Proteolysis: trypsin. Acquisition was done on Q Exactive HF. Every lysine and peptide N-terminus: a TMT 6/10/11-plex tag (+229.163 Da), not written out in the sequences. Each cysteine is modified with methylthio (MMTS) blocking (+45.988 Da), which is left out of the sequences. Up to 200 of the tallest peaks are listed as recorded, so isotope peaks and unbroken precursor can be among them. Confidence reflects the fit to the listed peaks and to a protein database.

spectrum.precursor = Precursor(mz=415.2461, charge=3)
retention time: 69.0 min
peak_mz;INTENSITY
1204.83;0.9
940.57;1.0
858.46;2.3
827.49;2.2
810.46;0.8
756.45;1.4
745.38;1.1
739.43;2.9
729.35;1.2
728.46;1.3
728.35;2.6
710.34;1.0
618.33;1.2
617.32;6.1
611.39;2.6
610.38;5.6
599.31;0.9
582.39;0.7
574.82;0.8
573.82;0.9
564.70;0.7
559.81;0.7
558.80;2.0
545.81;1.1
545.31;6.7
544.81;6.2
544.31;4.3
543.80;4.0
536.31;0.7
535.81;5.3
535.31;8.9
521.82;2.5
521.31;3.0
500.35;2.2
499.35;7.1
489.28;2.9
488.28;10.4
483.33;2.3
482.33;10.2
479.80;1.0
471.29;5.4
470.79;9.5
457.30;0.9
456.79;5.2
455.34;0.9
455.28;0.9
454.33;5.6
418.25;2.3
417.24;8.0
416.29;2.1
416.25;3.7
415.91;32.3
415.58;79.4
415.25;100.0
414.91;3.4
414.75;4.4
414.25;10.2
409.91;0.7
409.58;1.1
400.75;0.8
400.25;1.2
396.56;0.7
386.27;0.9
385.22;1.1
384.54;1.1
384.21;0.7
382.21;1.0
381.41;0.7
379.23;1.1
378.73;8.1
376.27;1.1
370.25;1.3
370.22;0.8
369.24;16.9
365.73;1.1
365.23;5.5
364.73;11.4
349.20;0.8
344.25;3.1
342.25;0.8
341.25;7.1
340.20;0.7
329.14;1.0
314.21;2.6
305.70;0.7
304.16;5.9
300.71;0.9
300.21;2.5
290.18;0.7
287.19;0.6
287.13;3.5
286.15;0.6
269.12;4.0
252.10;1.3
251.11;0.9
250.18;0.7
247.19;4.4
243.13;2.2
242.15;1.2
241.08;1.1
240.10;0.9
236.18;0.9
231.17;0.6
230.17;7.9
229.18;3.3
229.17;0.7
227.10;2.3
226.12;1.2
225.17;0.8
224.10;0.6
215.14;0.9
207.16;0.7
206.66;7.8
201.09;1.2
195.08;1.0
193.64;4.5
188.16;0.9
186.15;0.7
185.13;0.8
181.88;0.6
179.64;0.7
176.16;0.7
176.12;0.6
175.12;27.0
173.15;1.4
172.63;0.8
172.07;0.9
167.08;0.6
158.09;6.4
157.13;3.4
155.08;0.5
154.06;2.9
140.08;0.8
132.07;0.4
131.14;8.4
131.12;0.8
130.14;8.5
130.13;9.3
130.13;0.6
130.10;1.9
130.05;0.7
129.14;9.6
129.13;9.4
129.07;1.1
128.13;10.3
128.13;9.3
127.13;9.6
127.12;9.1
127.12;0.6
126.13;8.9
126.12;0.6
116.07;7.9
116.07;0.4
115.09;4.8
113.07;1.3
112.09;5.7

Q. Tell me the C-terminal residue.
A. Residue: arginine (R).

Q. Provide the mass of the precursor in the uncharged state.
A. First m/z − 1.00728, then × 3: 1242.716 Da.

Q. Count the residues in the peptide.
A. A total of 8 residues.

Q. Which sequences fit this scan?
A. {"RLQEALER": "99%"}

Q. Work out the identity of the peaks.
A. precursor³⁺ at 415.25, precursor³⁺ 13C at 415.58, precursor³⁺ 13C2 at 415.91, y(1) at 175.12, y(4) at 488.28, reporter ion at 128.13, b(2)-NH3 at 482.33, reporter ion at 127.13, reporter ion at 129.14, b(6)²⁺ at 470.79, reporter ion at 129.13, reporter ion at 128.13, reporter ion at 130.13, reporter ion at 127.12, reporter ion at 126.13, b(7)²⁺ at 535.31, reporter ion at 130.14, reporter ion at 131.14, b(4)²⁺ at 378.73, y(3) at 417.24, cleaved tag at 230.17, b(2) at 499.35, y(1)-NH3 at 158.09, y(5) at 617.32, y(2) at 304.16, immonium R-NH3 at 112.09, b(3)-NH3 at 610.38, b(6)²⁺ 13C at 471.29, b(7)²⁺ 13C at 535.81, b(1)²⁺ at 193.64, precursor³⁺ 13C3 at 416.25, y(2)-NH3 at 287.13, int AL-CO at 157.13, y(4) 13C at 489.28, b(4)-NH3 at 739.43, y(6)-NH3 at 728.35, b(3)-NH3 13C at 611.39, b(3)²⁺ at 314.21, b(2)-NH3 13C at 483.33, y(7) at 858.46, y(3) 13C at 418.25, b(2) 13C at 500.35, b(5) at 827.49, int LE at 243.13, b(4) at 756.45, a(4) at 728.46, int EA at 201.09, y(6)-NH3 13C at 729.35, int LQ at 242.15, y(5) 13C at 618.33, precursor-NH3³⁺ at 409.58, y(6) at 745.38, b(4)²⁺ 13C at 379.23, int QEA at 329.14, b(6) at 940.57, b(1) at 386.27, int LE-CO at 215.14, y(5)-H2O at 599.31, b(5)-NH3 at 810.46, int AL at 185.13, b(7)²⁺ 13C2 at 536.31, precursor-NH3³⁺ 13C at 409.91, b(2)²⁺ at 250.18, b(3)-NH3²⁺ at 305.70, cleaved tag 13C at 231.17, reporter ion at 127.12, y(1) 13C at 176.12, y(2)-H2O at 286.15, reporter ion at 130.13, reporter ion at 126.12

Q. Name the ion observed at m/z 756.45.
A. You are looking at b(4) at m/z 756.45, which corresponds to the first 4 residues (RLQE), charge 1+.